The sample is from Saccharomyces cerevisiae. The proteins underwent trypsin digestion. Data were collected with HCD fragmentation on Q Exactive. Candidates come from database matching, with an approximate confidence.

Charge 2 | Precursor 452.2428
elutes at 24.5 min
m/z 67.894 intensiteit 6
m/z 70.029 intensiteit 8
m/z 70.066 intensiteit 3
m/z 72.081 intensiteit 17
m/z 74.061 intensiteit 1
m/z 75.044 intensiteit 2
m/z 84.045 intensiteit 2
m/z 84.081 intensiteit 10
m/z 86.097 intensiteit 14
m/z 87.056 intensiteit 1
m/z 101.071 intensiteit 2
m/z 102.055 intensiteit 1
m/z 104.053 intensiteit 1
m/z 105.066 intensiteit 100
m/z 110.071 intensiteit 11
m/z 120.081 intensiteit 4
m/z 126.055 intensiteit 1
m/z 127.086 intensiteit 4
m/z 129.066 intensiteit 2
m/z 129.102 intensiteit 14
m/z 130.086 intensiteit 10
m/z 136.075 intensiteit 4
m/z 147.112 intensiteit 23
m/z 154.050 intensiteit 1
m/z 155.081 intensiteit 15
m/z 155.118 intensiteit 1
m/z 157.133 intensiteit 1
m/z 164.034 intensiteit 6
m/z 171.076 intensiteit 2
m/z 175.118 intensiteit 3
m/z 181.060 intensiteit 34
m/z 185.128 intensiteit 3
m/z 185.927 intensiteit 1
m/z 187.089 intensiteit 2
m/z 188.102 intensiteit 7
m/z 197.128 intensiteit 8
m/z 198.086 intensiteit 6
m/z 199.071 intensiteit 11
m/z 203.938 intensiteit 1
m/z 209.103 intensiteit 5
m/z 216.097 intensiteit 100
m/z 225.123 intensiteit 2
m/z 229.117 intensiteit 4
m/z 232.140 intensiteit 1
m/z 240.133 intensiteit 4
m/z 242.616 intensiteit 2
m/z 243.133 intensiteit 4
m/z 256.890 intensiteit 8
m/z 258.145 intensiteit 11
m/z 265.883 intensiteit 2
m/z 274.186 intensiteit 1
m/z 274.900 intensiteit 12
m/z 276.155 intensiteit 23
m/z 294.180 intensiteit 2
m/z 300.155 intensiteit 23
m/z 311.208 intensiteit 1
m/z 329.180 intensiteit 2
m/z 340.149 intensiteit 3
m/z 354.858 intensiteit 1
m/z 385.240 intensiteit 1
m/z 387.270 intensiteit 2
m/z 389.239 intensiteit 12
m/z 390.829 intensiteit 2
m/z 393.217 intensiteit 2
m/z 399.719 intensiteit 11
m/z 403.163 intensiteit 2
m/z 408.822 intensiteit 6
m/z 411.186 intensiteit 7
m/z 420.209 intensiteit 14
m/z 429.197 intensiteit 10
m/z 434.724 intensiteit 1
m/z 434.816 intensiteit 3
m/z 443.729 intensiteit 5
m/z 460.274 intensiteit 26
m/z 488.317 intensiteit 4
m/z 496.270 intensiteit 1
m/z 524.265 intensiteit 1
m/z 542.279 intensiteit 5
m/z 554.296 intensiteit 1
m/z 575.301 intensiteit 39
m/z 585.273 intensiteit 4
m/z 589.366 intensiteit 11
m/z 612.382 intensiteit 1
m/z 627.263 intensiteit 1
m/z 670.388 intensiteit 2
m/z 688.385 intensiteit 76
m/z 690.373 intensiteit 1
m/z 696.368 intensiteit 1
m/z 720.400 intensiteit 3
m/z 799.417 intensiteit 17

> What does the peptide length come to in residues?
The peptide has 8 residues.

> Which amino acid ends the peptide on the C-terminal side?
K, lysine.

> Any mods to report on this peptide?
None to report.

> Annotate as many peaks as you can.
84.045 imm. E-H2O
84.081 imm. K-NH3
86.097 imm. L/I
101.071 imm. Q
102.055 imm. E
129.102 y(1)-H2O
130.086 y(1)-NH3
147.112 y(1)
157.133 int. AL-CO
185.128 int. AL
188.102 a(2)
198.086 b(2)-H2O
199.071 b(2)-NH3
216.097 b(2)
225.123 int. LE-H2O
229.117 int. ID
243.133 int. LE
258.145 y(2)-H2O
276.155 y(2)
300.155 int. IDA
329.180 b(3)
389.239 y(3)
399.719 y(7)-H2O++
429.197 int. DALE
443.729 precursor-NH3++
460.274 y(4)
575.301 y(5)
688.385 y(6)
799.417 y(7)-NH3

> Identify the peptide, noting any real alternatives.
SQIDALEK - very high